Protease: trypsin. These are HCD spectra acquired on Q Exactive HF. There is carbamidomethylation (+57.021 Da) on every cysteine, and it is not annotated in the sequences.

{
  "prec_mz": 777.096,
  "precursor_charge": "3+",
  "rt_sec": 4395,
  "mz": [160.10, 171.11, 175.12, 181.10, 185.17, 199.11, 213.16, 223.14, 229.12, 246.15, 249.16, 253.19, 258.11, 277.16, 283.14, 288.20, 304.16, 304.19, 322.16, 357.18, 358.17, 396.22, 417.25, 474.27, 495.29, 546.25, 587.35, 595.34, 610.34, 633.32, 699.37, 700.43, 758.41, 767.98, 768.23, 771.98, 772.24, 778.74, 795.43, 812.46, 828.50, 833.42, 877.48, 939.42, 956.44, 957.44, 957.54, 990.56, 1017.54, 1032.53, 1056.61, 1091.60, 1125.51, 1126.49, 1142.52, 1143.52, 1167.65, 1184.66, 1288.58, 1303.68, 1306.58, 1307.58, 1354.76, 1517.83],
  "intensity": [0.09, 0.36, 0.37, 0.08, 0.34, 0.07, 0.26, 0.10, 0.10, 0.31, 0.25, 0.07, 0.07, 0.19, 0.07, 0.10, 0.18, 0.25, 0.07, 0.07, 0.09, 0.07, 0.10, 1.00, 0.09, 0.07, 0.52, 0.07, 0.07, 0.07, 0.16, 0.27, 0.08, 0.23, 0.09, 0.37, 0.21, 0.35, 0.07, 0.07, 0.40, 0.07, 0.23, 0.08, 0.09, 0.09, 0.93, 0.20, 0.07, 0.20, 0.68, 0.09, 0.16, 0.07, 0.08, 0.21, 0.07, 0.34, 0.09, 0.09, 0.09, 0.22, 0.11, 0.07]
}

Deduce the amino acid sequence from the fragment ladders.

For the precursor at m/z 777.096 in charge state 3+, the neutral mass is 2328.266 Da.

The y ions, taken from the C-terminus, build up from water plus a proton (19.018):
y1 175.12: +156.10 = R
y2 304.16: +129.04 = E
y3 417.25: +113.09 = L/I
y4 474.27: +57.02 = G
y5 587.35: +113.08 = L/I
y6 700.43: +113.08 = L/I
y7 828.50: +128.07 = Q
y8 957.54: +129.04 = E
y9 1056.61: +99.07 = V
y10 1184.66: +128.05 = Q
y12 1354.76: +170.10 = a gap that could be A + V, or G + L/I
y13 1517.83: +163.07 = Y
Whole peptide (MH+) minus the last y ion: 811.44 = a gap that this step does not resolve

Beginning at a proton (1.007), read the b ions from the N-terminus:
b2 213.16: +212.15 = a gap that could be L/I + V
b 699.37: +486.21 = a gap that this step does not resolve
b 812.46: +113.09 = L/I
b 1032.53: +220.07 = a gap that could be G + Y

The complement of y 1354.76 lies 57.01 from b 1032.53: G
The complement of y 1184.66 lies 113.09 from b 1032.53: L/I

Combined: (212.15 Da)(486.21 Da)LYGLQVEQLLGLER. These steps give only the mass of each gap. Leu and Ile weigh the same, so both are written L.

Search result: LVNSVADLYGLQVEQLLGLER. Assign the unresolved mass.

212.15: LV, 212.152 by calculation
486.21: NSVAD, 486.207 by calculation
Total: 2328.269 Da calculated, 2328.266 Da from the precursor.

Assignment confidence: near certain
Fragment matches:
171.11 internal VA
175.12 y1
185.17 a2
213.16 b2
229.12 internal DL
249.16 internal LY-CO
258.11 internal EQ
277.16 internal LY
304.16 y2
357.18 internal QVE
396.22 b4-H2O
417.25 y3
474.27 y4
495.29 b5-H2O
587.35 y5
699.37 b7
700.43 y6
812.46 b8
828.50 y7
957.54 y8
1032.53 b10
1056.61 y9
1167.65 y10-NH3
1184.66 y10
1354.76 y12
1517.83 y13